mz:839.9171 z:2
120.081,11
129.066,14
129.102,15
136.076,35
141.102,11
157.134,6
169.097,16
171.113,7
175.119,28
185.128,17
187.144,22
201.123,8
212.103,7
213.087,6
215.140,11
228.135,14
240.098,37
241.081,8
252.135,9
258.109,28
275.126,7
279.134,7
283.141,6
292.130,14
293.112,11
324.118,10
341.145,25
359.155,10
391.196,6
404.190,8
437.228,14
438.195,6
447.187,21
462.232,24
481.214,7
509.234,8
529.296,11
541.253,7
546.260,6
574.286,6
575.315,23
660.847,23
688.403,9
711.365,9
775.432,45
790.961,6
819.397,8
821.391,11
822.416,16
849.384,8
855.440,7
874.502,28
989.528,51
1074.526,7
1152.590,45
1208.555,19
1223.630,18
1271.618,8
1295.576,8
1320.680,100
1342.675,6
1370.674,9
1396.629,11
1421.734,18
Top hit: EQTPAYN[+0.9840]VSIIATDR 0.99
Precursor error: -0.8 ppm
Explained intensity: 67%
Precursor neutral mass: 1677.820 Da
Ion assignments: 136.076 (immonium Y); 141.102 (internal PA-CO); 157.134 (internal IA-CO); 169.097 (internal PA); 175.119 (y1); 185.128 (internal IA); 201.123 (internal SI); 240.098 (b2-H2O); 241.081 (b2-NH3); 258.109 (b2); 341.145 (b3-H2O); 359.155 (b3); 391.196 (y3); 438.195 (b4-H2O); 447.187 (internal PAYN[+0.9840]); 462.232 (y4); 509.234 (b5-H2O); 546.260 (internal PAYN[+0.9840]V); 575.315 (y5); 660.847 (y12++); 688.403 (y6); 711.365 (y13++); 775.432 (y7); 874.502 (y8); 989.528 (y9); 1152.590 (y10); 1223.630 (y11); 1271.618 (b12-NH3); 1320.680 (y12); 1421.734 (y13)

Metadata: Sample from Cricetulus griseus. The sample: strain: CHO cells; material: cells; extract: cell surface capture N-glycopeptides (biotin hydrazide, streptavidin, PNGaseF release). Proteins were cut into peptides with trypsin. The mass spectrometer was Q Exactive HF-X.